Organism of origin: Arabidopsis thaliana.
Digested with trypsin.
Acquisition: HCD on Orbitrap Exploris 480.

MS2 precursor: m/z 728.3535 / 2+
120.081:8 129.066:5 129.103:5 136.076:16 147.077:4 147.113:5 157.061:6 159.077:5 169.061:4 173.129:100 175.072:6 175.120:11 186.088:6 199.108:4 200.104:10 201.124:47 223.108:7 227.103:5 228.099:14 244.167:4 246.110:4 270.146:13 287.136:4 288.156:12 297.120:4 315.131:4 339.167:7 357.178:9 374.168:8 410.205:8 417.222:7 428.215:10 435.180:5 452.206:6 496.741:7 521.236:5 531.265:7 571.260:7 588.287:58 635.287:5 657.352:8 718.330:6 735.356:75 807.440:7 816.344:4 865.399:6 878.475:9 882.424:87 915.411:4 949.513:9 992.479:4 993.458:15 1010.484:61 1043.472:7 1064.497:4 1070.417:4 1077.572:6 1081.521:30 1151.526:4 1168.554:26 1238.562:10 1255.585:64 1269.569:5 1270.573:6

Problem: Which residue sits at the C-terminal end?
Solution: Arginine, R.

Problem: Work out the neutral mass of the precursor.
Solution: The value is 1454.692 Da, the product of (m/z − 1.00728) and 2.

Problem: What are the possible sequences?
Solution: SISSAQFFGNQNR, probability 99%

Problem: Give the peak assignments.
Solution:
immonium F: 120.08
int. SS-CO: 147.08
int. SS-H2O: 157.06
int. SA: 159.08
a2: 173.13
int. SS: 175.07
y1: 175.12
int. AQ: 200.10
b2: 201.12
int. SSA-H2O: 228.10
int. SSA: 246.11
b3-H2O: 270.15
int. SAQ: 287.14
b3: 288.16
b4-H2O: 357.18
int. SSAQ: 374.17
y3: 417.22
b5-H2O: 428.22
y4: 531.27
y5-NH3: 571.26
y5: 588.29
y6-NH3: 718.33
y6: 735.36
y7-NH3: 865.40
y7: 882.42
y8-NH3: 993.46
y8: 1010.48
y9-NH3: 1064.50
y9: 1081.52
y10-NH3: 1151.53
y10: 1168.55
y11-NH3: 1238.56
y11: 1255.59

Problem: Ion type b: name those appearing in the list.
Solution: b2 and b3.

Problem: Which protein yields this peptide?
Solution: Probable ADP-ribosylation factor GTPase-activating protein AGD9 (AGD9, Q9FIQ0), residues 307 to 319; number of other genes with the same peptide: 2.

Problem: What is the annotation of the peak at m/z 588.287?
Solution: It is y5 at m/z 588.287: the last 5 residues (GNQNR), charge 1+.